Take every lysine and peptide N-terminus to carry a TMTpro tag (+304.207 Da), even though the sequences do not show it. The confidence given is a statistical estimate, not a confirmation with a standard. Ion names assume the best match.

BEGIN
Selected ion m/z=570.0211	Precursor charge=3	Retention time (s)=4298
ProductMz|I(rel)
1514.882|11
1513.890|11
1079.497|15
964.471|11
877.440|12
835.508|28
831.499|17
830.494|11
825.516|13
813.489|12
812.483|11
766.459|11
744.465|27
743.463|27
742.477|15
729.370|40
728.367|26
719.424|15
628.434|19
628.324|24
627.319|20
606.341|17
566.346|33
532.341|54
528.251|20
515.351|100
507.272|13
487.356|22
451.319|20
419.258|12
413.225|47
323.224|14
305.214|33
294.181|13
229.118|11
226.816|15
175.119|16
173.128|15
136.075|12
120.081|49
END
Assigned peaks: [(451.32, "y_1"), (566.35, "y_2"), (766.46, "y_4"), (419.26, "b_1"), (532.34, "b_2"), (742.48, "b_4"), (825.52, "b_5-H2O"), (305.21, "cleaved tag")]
Putative peptide: NIPLTVTVDK
Reliability: high, 99%
Competing matches: n/a
Molecular formula: C65[13C]14H136N14[15N]4O22
Monoisotopic mass: 1707.0428 Da
Intensity explained: 21%
Backbone bonds with an ion: 6 of 9
Observed mass: 1707.041 Da
Apparently also in the isolation window: PLLDSFTVDHTR (3+, m/z 568.98): y_1 175.12, y_3 413.23, b_2 515.35, y_4 528.25, y_5 627.32, b_3 628.43, y_6 728.37, b_4 743.46, b_5 830.49

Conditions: Digestion: trypsin. Which instrument? Orbitrap Fusion Lumos.